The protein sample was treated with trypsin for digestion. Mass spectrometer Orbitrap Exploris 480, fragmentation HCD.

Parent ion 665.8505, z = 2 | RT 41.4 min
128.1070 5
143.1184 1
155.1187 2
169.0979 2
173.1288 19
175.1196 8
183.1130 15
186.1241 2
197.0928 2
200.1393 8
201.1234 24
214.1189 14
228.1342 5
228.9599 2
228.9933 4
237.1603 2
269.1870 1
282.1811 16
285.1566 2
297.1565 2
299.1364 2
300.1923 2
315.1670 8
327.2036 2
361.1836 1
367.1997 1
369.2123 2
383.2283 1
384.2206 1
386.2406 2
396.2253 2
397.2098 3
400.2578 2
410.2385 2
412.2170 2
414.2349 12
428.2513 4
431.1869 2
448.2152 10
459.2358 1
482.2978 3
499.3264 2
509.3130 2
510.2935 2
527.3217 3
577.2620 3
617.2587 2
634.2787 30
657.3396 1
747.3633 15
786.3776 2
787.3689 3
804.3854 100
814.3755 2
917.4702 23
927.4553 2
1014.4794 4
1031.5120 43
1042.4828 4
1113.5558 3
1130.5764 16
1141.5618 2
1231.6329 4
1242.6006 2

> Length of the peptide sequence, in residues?
13 residues long.

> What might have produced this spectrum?
VTVNIGLGESGER, probability 99%

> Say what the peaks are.
173.1288 -> a2, 175.1196 -> y1, 183.1130 -> b2-H2O, 186.1241 -> internal VN-CO, 200.1393 -> internal NI-CO, 201.1234 -> b2, 214.1189 -> internal VN, 228.1342 -> internal NI, 282.1811 -> b3-H2O, 285.1566 -> internal NIG, 297.1565 -> internal TVN-H2O, 300.1923 -> b3, 315.1670 -> internal TVN, 327.2036 -> internal VNI, 361.1836 -> y3, 386.2406 -> a4, 396.2253 -> b4-H2O, 397.2098 -> b4-NH3, 414.2349 -> b4, 428.2513 -> internal TVNI, 431.1869 -> y4-NH3, 448.2152 -> y4, 459.2358 -> y9++, 499.3264 -> a5, 509.3130 -> b5-H2O, 510.2935 -> b5-NH3, 527.3217 -> b5, 577.2620 -> y5, 617.2587 -> y6-NH3, 634.2787 -> y6, 657.3396 -> precursor-NH3++, 747.3633 -> y7, 786.3776 -> y8-H2O, 804.3854 -> y8, 917.4702 -> y9, 1014.4794 -> y10-NH3, 1031.5120 -> y10, 1113.5558 -> y11-NH3, 1130.5764 -> y11, 1231.6329 -> y12

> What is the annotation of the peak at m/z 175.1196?
That's y1 at m/z 175.1196, in other words the last residue (R), charge 1+.

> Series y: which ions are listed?
y1, y3, y4, y5, y6, y7, y8, y9, y10, y11 and y12.

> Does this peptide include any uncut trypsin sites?
Missed cleavages: none.